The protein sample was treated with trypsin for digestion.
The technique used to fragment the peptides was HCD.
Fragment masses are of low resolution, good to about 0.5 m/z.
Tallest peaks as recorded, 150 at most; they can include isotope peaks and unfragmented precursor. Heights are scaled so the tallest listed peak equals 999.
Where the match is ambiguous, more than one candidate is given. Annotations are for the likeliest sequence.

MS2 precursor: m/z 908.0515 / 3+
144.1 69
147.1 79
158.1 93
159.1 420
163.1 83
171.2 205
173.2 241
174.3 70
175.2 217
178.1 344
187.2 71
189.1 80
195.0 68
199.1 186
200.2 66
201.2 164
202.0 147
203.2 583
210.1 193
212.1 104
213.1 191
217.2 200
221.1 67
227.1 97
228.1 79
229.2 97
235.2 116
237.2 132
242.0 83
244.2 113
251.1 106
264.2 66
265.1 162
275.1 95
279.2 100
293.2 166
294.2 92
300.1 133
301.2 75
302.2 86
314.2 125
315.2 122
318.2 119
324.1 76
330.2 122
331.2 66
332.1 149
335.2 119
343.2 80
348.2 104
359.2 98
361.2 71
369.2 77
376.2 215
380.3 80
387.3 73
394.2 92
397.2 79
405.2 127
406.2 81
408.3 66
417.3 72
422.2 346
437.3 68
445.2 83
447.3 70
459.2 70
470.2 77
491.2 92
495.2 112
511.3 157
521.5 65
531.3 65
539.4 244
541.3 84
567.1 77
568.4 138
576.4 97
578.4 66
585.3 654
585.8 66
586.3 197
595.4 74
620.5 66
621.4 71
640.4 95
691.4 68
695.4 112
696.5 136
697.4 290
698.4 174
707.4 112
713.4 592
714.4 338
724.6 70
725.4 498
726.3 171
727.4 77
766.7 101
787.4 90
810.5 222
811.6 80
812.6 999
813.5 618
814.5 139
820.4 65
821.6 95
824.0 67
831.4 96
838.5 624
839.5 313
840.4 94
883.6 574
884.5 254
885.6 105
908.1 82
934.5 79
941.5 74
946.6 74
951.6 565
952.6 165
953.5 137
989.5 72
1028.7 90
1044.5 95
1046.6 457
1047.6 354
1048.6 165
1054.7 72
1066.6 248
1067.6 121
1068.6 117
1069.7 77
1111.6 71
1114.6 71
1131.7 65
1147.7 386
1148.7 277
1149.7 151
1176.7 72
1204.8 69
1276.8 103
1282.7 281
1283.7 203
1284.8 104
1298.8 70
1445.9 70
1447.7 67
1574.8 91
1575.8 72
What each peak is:
  159.1 immonium W
  175.2 y1+
  318.2 y2-NH3+
  335.2 y2+
  422.2 y3+
  539.4 b5+
  568.4 y4-NH3+
  585.3 y4+
  697.4 a6+
  707.4 b6-H2O+
  713.4 y5+
  714.4 y5+ iso1
  725.4 b6+
  726.3 b6+ iso1
  810.5 a7+
  812.6 y6+
  813.5 y6+ iso1
  838.5 b7+ or b14++
  883.6 y7+
  884.5 y7+ iso1
  934.5 b8-NH3+
  946.6 b16-H2O++
  951.6 b8+
  952.6 b8+ iso1
  1046.6 y8+
  1047.6 y8+ iso1
  1066.6 b9+
  1067.6 b9+ iso1
  1147.7 y9+
  1148.7 y9+ iso1
  1276.8 y10+
  1282.7 b11+
  1283.7 b11+ iso1
  1574.8 b13+
  1575.8 b13+ iso1
Candidate peptides:
1) GNDDHWIIDTDYETYAVQYSC[+57.0215]R picked at isotope +1, 25%
2) GN[+0.9840]DDHWIIDTDYETYAVQYSC[+57.0215]R, 25%
3) GNDDHWIIDTDYETYAVQ[+0.9840]YSC[+57.0215]R, 5%